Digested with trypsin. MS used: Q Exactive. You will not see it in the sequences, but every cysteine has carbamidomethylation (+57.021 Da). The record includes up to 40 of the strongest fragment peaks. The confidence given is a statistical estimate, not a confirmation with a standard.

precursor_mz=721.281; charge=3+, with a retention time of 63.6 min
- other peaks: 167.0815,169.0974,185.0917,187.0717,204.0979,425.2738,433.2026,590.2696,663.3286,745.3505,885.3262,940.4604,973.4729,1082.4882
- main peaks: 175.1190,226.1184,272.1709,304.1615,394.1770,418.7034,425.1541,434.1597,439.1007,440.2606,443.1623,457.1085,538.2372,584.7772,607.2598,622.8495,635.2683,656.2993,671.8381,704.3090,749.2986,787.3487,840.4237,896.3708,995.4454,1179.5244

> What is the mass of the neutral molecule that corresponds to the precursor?
2160.821 Da, which is the difference m/z − 1.00728 multiplied by 3.

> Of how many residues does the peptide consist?
It has 17 residues.

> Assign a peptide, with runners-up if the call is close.
ERDHS[Phospho]PT[Phospho]PSVFNSDEER
How sure: secure

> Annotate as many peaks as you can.
896.3708 (y7), 1179.5244 (y10), 607.2598 (b5-H3PO4), 443.1623 (b7-H3PO4++), 749.2986 (y6), 175.1190 (y1), 704.3090 (b6-H3PO4), 304.1615 (y2), 995.4454 (y8), 538.2372 (b4), 635.2683 (y5), 590.2696 (y10++), 167.0815 (internal-PS-H2O), 433.2026 (y3), 185.0917 (internal-PS), 885.3262 (b7-H3PO4), 1082.4882 (y9)

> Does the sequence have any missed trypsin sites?
Number missed: 1, directly after R2.

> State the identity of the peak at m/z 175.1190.
m/z 175.1190 = y1; the last residue (R), charge 1+.

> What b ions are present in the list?
b4.

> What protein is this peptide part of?
Pre-mRNA 3'-end-processing factor FIP1 (Fip1l1, Q5U317, Rattus norvegicus), residues 430 to 446; number of other genes with the same peptide: 2.